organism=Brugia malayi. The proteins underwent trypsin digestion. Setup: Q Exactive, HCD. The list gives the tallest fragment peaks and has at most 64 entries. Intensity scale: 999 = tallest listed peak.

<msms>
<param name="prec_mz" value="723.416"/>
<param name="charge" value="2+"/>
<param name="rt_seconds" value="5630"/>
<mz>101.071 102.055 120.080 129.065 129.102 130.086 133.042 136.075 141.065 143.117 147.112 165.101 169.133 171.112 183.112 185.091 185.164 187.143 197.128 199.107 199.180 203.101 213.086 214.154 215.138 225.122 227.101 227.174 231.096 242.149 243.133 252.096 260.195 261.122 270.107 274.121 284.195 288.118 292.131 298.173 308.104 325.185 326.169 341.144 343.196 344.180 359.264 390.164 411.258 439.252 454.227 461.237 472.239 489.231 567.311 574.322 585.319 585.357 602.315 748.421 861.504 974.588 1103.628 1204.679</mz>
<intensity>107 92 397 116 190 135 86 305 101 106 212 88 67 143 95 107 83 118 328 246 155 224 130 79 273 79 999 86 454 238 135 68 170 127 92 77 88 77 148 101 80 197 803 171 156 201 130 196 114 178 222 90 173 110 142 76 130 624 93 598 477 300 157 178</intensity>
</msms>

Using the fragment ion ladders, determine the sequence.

The precursor's neutral mass is 1444.817 Da, given m/z 723.416 and charge 2+.

With water plus a proton (19.018) as the starting point, the y ladder from the C-terminus reads:
y1 147.112: +128.094 = K
y2 260.195: +113.083 = L/I
y3 359.264: +99.069 = V
y5 585.357: +226.093 = tentatively E + P, order unknown
y6 748.421: +163.064 = Y
y7 861.504: +113.083 = L/I
y8 974.588: +113.084 = L/I
y9 1103.628: +129.040 = E
y10 1204.679: +101.051 = T
Going from the last y ion to the whole peptide (MH+): 241.15 = tentatively L/I + Q, order unknown

b series, read from the N-terminus, starting from a proton (1.007):
b ion 129.065: +128.058 = tentatively Q, or A + G, order unknown
b ion 242.149: +113.084 = L/I
b ion 343.196: +101.047 = T
b ion 472.239: +129.043 = E
b ion 585.319: +113.080 = L/I

These singly charged ions give only part of the sequence: [128.058 Da]LTELLY[226.093 Da]VLK. L is written for L/I.

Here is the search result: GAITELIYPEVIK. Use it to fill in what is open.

The gap of 128.058 is GA, calculated 128.059.
The gap of 226.093 is PE, calculated 226.095.
Calculated mass 1444.818 Da; observed 1444.817 Da.

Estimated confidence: almost certain, 99%
Interpreted peaks:
  101.071 a2
  102.055 imm. E
  129.065 b2
  129.102 y1-H2O
  130.086 y1-NH3
  136.075 imm. Y
  147.112 y1
  214.154 a3
  242.149 b3
  260.195 y2
  325.185 b4-H2O
  326.169 int(PEV)
  343.196 b4
  344.180 int(ITE)
  359.264 y3
  390.164 int(YPE)
  439.252 int(PEVI)
  454.227 b5-H2O
  472.239 b5
  489.231 int(YPEV)
  567.311 b6-H2O
  585.319 b6
  585.357 y5
  748.421 y6
  861.504 y7
  974.588 y8
  1103.628 y9
  1204.679 y10